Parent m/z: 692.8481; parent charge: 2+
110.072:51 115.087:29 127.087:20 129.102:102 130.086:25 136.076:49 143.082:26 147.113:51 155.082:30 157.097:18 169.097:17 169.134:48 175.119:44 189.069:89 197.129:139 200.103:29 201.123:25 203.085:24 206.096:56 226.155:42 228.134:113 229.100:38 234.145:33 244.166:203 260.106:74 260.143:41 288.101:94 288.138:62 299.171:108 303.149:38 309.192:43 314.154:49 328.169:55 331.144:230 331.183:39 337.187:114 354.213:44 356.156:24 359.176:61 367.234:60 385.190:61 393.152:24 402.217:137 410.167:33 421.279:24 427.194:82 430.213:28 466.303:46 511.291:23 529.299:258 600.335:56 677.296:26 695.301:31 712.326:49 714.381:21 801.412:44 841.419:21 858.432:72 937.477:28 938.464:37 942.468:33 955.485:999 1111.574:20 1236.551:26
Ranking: {"AAMGVPGSNAPTSPK": "secure"}
Modified residues: none
Formula: C58H97N17O20S
Precursor error: -0.0 ppm
Explained intensity: 70%
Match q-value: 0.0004
Residues the ladder does not order: P11-S13
Peak labels: 115.09 [a2]; 127.09 [PG-CO internal]; 129.10 [y1-H2O]; 130.09 [y1-NH3]; 143.08 [b2]; 147.11 [y1]; 155.08 [PG internal]; 157.10 [GV internal]; 169.10 [AP internal]; 169.13 [VP-CO internal]; 189.07 [MG internal]; 197.13 [VP internal]; 203.09 [AM internal]; 226.16 [y2-H2O]; 244.17 [y2]; 260.11 [AMG internal]; 288.14 [MGV internal]; 303.15 [a4]; 331.14 [b4]; 356.16 [PGSN internal]; 359.18 [AMGV internal]; 385.19 [MGVP internal]; 402.22 [a5]; 427.19 [PGSNA internal]; 430.21 [b5]; 511.29 [y5-H2O]; 529.30 [y5]; 600.34 [y6]; 714.38 [y7]; 801.41 [y8]; 858.43 [y9]; 937.48 [y10-H2O]; 938.46 [y10-NH3]; 955.49 [y10]; 1111.57 [y12]

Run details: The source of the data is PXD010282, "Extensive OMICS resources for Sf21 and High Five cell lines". The study covers Spodoptera frugiperda and Trichoplusia ni. Sample conditions: strain: Sf21; material: cells; extract: tryptic peptides, high pH reversed-phase prefractionated; method: MaxQuant Andromeda peak list, HCD FTMS. The proteins had been digested by trypsin. Processing: isotope clusters collapsed and converted to charge 1; other peaks left as measured.